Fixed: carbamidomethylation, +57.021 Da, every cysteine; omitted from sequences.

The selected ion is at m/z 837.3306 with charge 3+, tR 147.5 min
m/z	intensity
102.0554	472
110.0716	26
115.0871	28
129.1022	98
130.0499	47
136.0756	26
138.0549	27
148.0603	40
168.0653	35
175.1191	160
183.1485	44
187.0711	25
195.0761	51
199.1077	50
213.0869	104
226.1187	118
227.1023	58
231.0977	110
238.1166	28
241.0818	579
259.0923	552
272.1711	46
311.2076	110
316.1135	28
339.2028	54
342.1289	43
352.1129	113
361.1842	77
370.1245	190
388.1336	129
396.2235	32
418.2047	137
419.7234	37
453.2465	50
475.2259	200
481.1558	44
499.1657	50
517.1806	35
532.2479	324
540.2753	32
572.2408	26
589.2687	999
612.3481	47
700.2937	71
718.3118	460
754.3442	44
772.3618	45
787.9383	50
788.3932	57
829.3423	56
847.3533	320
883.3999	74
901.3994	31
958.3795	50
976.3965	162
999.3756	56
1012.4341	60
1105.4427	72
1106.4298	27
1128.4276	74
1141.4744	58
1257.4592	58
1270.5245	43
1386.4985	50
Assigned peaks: a1 102.0554; y1 175.1191; a2 231.0977; b2-H2O 241.0818; b2 259.0923; b3-H2O 370.1245; b3 388.1336; b4-H2O 499.1657; b4 517.1806
Proposed peptides:
1. EEEEEEEEDEDEEEEVAAWR: 30%
Precursor neutral mass: 2508.970 Da

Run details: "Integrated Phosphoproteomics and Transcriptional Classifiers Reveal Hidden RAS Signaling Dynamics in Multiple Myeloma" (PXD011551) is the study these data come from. Sampled organism(s): Homo sapiens. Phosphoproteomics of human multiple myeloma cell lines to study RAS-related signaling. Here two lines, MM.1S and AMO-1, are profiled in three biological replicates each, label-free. Sample conditions: health: multiple myeloma; strain: AMO-1; extract: phosphopeptide enrichment (Fe3+-IMAC). Protease: trypsin. Fragmentation was carried out by HCD, with Q Exactive Plus as the instrument.